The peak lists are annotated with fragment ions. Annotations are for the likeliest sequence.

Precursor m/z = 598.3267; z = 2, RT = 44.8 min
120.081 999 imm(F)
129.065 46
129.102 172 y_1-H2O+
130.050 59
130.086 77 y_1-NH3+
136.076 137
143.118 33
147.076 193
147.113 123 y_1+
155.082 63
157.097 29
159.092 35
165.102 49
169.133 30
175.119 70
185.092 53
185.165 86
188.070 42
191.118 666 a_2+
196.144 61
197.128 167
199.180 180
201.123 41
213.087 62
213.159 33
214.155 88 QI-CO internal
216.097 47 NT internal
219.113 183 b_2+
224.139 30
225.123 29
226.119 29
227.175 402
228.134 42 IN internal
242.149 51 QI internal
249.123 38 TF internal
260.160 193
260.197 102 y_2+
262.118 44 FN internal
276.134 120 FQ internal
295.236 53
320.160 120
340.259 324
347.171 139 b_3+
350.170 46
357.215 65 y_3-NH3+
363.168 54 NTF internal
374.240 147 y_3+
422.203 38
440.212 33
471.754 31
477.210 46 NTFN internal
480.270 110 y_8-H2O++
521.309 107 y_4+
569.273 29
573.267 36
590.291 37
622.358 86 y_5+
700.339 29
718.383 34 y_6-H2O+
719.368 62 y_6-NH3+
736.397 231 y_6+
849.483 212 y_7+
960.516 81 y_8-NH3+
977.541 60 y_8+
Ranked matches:
  AFQINTFNLK: secure, 99%
PTMs: none | Monoisotopic mass: 1194.6397 Da | Matched intensity: 59% | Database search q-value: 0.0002 | Species: Mus musculus | Residues whose order the peaks leave open: A1-F2

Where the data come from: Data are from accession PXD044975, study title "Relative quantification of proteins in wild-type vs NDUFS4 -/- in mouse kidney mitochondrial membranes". The sample was prepared from Mus musculus. Recorded for this sample: material: kidney mitochondrial membranes; genotype: wild type; health: healthy; time: age 4-5 weeks. Proteins were subjected to digestion with trypsin. Fragmentation: HCD; instrument: Q Exactive HF.